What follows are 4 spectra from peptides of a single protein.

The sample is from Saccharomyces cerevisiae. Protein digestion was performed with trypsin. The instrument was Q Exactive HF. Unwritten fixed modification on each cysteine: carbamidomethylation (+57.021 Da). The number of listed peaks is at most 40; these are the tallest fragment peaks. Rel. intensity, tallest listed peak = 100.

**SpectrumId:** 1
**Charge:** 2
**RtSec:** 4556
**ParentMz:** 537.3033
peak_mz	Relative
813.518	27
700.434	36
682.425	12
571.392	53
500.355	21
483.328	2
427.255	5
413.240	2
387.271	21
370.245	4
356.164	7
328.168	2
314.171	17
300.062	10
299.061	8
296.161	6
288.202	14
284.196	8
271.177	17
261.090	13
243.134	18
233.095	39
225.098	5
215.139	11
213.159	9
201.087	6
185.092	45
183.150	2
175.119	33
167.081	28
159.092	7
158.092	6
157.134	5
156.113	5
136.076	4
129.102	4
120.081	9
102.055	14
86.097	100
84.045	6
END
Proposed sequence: EMLEALVIR
How sure: near certain
Alternatives: none close
Explained peaks: 84.045 (E-H2O immonium) | 86.097 (L/I immonium) | 102.055 (a1) | 158.092 (y1-NH3) | 175.119 (y1) | 201.087 (int(EA)) | 213.159 (int(LV)) | 215.139 (int(LE-CO)) | 233.095 (a2) | 243.134 (int(LE)) | 261.090 (b2) | 271.177 (y2-NH3) | 284.196 (int(ALV)) | 288.202 (y2) | 296.161 (int(LEA-H2O)) | 314.171 (int(LEA)) | 356.164 (b3-H2O) | 370.245 (y3-NH3) | 387.271 (y3) | 413.240 (int(EALV)) | 427.255 (int(LEAL)) | 483.328 (y4-NH3) | 500.355 (y4) | 571.392 (y5) | 682.425 (y6-H2O) | 700.434 (y6) | 813.518 (y7)

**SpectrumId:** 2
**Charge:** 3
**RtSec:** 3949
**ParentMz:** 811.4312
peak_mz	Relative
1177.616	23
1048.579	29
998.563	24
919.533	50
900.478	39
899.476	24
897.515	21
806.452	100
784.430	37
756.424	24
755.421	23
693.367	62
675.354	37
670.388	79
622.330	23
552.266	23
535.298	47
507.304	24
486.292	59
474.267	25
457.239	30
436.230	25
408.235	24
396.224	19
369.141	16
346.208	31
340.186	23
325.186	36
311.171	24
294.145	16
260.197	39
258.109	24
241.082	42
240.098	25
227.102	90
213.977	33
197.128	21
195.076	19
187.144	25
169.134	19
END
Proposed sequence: ALNHVSALIEEQETINPVQAQK
How sure: near certain
Alternatives: none close
Explained peaks: 169.134 (int(PV-CO)) | 197.128 (int(PV)) | 240.098 (int(EQ-H2O)) | 258.109 (int(EQ)) | 311.171 (int(NPV)) | 325.186 (int(INP)) | 346.208 (y3) | 396.224 (int(PVQA)) | 408.235 (a4) | 436.230 (b4) | 457.239 (y4-NH3) | 474.267 (y4) | 507.304 (a5) | 535.298 (b5) | 622.330 (b6) | 670.388 (y6) | 675.354 (b7-H2O) | 693.367 (b7) | 784.430 (y7) | 806.452 (b8) | 897.515 (y8) | 919.533 (b9) | 998.563 (y9) | 1048.579 (b10) | 1177.616 (b11)

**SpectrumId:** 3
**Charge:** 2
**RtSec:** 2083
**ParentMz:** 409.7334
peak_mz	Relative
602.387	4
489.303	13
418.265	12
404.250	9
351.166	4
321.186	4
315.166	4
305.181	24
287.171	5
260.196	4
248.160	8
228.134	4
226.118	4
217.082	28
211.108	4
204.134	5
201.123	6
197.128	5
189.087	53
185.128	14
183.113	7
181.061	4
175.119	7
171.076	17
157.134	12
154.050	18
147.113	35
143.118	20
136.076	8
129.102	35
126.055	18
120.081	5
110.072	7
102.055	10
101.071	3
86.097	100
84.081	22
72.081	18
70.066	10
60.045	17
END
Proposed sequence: SELALGTK
How sure: near certain
Alternatives: none close
Explained peaks: 60.045 (a1) | 84.081 (K-NH3 immonium) | 86.097 (L/I immonium) | 102.055 (E immonium) | 129.102 (y1-H2O) | 147.113 (y1) | 157.134 (int(LA-CO)) | 185.128 (int(LA)) | 189.087 (a2) | 201.123 (y4-NH3 2+) | 217.082 (b2) | 248.160 (y2) | 287.171 (y3-H2O) | 305.181 (y3) | 418.265 (y4) | 489.303 (y5) | 602.387 (y6)

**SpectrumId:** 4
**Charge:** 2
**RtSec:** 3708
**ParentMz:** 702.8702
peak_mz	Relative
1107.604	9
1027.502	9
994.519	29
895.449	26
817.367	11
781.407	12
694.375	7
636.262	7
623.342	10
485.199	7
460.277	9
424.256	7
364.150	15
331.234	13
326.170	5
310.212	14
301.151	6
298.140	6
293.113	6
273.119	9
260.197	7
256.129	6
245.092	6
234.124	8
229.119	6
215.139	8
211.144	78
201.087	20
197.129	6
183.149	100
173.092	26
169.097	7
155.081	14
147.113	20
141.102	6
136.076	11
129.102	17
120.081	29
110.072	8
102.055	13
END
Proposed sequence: AEPLVNSAYEAIK
How sure: near certain
Alternatives: none close
Explained peaks: 102.055 (E immonium) | 129.102 (y1-H2O) | 136.076 (Y immonium) | 147.113 (y1) | 173.092 (a2) | 201.087 (b2) | 260.197 (y2) | 273.119 (int(NSA)) | 298.140 (b3) | 301.151 (int(VNS)) | 310.212 (int(PLV)) | 331.234 (y3) | 364.150 (int(AYE)) | 424.256 (int(PLVN)) | 460.277 (y4) | 623.342 (y5) | 694.375 (y6) | 781.407 (y7) | 895.449 (y8) | 994.519 (y9) | 1107.604 (y10)

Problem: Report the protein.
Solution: Importin subunit beta-4 (KAP123, P40069).

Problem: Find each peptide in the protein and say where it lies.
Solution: ALNHVSALIEEQETINPVQAQK (186-207), AEPLVNSAYEAIK (572-584), SELALGTK (674-681), EMLEALVIR (903-911).

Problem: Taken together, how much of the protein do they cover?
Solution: That is 52 of 1113 residues, so 5%.